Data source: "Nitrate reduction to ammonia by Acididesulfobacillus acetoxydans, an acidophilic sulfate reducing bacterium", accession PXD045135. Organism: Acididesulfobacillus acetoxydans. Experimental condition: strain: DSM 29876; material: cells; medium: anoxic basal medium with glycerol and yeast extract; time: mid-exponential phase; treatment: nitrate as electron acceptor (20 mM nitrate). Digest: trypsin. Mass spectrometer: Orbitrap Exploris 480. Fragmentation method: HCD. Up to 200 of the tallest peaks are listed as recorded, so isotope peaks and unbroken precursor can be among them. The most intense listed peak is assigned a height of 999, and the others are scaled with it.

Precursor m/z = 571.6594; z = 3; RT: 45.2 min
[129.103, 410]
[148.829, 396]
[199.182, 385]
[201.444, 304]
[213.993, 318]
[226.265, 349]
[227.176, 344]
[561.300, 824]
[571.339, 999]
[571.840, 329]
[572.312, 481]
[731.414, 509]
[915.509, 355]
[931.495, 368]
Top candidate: SAVGIGALLAEGIGDTIR (0.60)
Fragment matches:
* 561.300 = y5
* 731.414 = y7
* 931.495 = y9